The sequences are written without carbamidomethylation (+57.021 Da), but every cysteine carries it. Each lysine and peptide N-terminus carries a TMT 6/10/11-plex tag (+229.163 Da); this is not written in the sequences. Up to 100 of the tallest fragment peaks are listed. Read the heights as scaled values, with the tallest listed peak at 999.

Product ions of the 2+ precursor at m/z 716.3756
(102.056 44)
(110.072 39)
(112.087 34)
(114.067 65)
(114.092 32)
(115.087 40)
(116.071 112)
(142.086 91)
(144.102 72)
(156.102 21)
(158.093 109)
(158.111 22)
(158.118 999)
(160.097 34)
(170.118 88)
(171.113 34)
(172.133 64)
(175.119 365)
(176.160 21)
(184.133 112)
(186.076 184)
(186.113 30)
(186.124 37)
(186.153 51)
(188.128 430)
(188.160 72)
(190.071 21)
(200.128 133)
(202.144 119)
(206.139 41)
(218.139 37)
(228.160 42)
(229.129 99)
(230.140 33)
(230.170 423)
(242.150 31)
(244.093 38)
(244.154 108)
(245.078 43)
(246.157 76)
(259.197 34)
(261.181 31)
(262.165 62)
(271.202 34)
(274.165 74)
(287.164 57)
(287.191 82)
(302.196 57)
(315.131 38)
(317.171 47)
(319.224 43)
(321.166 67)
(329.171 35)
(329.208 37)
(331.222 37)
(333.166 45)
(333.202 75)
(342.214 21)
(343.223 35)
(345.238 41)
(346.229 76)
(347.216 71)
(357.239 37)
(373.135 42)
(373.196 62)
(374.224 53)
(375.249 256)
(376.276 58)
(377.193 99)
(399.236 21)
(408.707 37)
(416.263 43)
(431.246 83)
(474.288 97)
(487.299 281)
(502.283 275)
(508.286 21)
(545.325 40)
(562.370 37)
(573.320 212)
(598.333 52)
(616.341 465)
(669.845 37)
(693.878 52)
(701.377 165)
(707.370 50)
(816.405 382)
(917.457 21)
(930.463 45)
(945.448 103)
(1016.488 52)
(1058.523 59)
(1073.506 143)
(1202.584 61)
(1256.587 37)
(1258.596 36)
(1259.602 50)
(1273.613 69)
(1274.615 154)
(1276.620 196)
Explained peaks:
m/z 616.341: y6
m/z 230.170: whole tag
m/z 816.405: b7
m/z 175.119: y1
m/z 487.299: y5
m/z 502.283: b4
m/z 573.320: b5
m/z 701.377: b6
m/z 1073.506: b10
m/z 158.093: y1-NH3
m/z 945.448: b8
m/z 229.129: y2-NH3
m/z 474.288: a4
m/z 431.246: b3
m/z 287.191: b1
m/z 346.229: a2
m/z 246.157: y2
m/z 1058.523: y11
m/z 374.224: b2
m/z 598.333: y6-H2O
m/z 1016.488: b9
m/z 707.370: precursor-H2O²⁺
m/z 930.463: y9
m/z 102.056: immonium E
m/z 416.263: y4
m/z 373.135: int QDE
m/z 545.325: a5
m/z 315.131: int AQD
m/z 112.087: immonium R-NH3
m/z 259.197: a1
m/z 242.150: int AGL
m/z 399.236: y4-NH3
m/z 342.214: y3-NH3
m/z 917.457: a8
Possible sequences:
1. GSGAAQDEAGLAR 0.99
Modifications: only the fixed ones
Share of listed intensity explained: 43%
Backbone bonds with an ion: 12 of 12
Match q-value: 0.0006

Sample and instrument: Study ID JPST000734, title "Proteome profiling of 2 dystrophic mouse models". Taxonomy: Mus musculus. The digest was prepared with trypsin. The measurements used Q Exactive as the mass spectrometer and HCD for fragmentation.